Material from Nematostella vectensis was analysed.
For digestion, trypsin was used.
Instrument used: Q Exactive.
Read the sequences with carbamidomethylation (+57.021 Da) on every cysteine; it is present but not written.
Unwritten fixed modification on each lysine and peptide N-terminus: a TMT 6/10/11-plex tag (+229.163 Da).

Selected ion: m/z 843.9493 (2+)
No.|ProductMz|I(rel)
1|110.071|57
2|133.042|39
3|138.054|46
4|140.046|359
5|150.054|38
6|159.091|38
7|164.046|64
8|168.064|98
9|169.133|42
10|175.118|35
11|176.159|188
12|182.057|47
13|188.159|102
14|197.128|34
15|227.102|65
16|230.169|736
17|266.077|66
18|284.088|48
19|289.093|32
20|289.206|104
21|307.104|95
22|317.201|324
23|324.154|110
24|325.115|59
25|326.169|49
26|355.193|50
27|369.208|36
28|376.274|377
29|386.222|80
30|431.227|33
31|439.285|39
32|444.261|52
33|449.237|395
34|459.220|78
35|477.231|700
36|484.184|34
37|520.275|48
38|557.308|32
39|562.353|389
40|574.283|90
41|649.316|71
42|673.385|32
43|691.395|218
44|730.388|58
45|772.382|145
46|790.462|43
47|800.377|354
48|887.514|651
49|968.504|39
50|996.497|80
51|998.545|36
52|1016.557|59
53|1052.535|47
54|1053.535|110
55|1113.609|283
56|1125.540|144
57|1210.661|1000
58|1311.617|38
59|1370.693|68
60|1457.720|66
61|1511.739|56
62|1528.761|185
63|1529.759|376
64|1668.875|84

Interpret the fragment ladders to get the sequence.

With a charge of 2+, the precursor at m/z 843.9493 amounts to 1685.884 Da as a neutral molecule.

y series, reading in from the C-terminus, initial value water plus a proton (19.018):
y1 376.274: +357.256 = K(+229.16)
y2 562.353: +186.079 = W
y3 691.395: +129.042 = E
y4 790.462: +99.067 = V
y5 887.514: +97.052 = P
y6 1016.557: +129.043 = E
y7 1113.609: +97.052 = P
y8 1210.661: +97.052 = P
y9 1370.693: +160.032 = C(+57.02)
Difference between MH+ and the last y ion: 316.20 = S with the terminal +229.16

In the b series, reading runs from the N-terminus and begins at a proton (1.007):
b1 317.201: +316.194 = S with the terminal +229.16
b2 477.231: +160.030 = C(+57.02)
b3 574.283: +97.052 = P
b5 800.377: +226.094 = a gap consistent with E + P
b7 996.497: +196.120 = a gap consistent with P + V
b8 1125.540: +129.043 = E
b9 1311.617: +186.077 = W
How far from the last b ion to MH+ minus water? 357.26 = K(+229.16)

The peptide that matches is SCPPEPVEWK, with a calculated mass of 1685.885 Da.

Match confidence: very high
Matched peaks: {"133.042": "immonium C(cam)", "159.091": "immonium W", "169.133": "internal PV-CO", "197.128": "internal PV", "227.102": "internal PE", "230.169": "intact tag", "289.206": "a1", "317.201": "b1", "324.154": "internal PPE", "326.169": "internal EPV", "376.274": "y1", "444.261": "y5++", "449.237": "a2", "459.220": "b2-H2O", "477.231": "b2", "484.184": "internal CPPE", "520.275": "internal PPEPV", "557.308": "y7++", "562.353": "y2", "574.283": "b3", "649.316": "internal PPEPVE", "673.385": "y3-H2O", "691.395": "y3", "772.382": "a5", "790.462": "y4", "800.377": "b5", "887.514": "y5", "968.504": "a7", "996.497": "b7", "998.545": "y6-H2O", "1016.557": "y6", "1113.609": "y7", "1125.540": "b8", "1210.661": "y8", "1311.617": "b9", "1370.693": "y9"}